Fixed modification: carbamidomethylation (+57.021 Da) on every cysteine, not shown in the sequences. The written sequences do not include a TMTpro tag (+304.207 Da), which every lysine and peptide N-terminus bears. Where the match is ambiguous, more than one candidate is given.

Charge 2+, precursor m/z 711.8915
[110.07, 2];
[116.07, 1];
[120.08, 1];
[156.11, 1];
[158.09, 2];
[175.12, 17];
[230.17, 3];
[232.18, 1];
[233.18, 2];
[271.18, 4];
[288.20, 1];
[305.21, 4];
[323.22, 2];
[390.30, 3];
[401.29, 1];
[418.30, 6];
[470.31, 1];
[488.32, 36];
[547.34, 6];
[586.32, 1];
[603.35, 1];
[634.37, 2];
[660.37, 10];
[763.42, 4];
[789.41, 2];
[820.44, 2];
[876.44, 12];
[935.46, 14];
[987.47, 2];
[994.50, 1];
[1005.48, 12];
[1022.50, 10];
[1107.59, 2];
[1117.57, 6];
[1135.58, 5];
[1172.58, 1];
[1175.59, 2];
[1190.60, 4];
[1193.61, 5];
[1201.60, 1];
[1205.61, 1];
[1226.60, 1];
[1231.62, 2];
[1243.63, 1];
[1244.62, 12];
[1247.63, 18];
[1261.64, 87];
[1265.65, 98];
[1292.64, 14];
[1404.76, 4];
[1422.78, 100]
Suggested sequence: LESEGDSLLR [99%]
Elemental formula: C54[13C]7H104N14[15N]2O22
Monoisotopic mass: 1421.7687 Da
Explained intensity: 50%
Organism: Rattus norvegicus
Order not fixed by the main ion series: none
What each peak is:
158.09,y1-NH3
175.12,y1
271.18,y2-NH3
288.20,y2
305.21,whole tag
390.30,a1
401.29,y3
418.30,b1
470.31,y4-H2O
488.32,y4
547.34,b2
586.32,y5-NH3
603.35,y5
634.37,b3
660.37,y6
763.42,b4
789.41,y7
820.44,b5
876.44,y8
935.46,b6
987.47,y9-H2O
994.50,a7
1005.48,y9
1022.50,b7
1107.59,a8
1117.57,b8-H2O
1135.58,b8
1422.78,prec

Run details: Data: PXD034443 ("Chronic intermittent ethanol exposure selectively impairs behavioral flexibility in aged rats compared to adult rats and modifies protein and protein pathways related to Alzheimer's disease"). organism=Rattus norvegicus. Sample details: material: hippocampus; time: aged (70 weeks old at start); tmt mix: ethanol gavage and water gavage rats; fraction: 15. Proteins were cut into peptides with trypsin. The measurements were made on Q Exactive HF.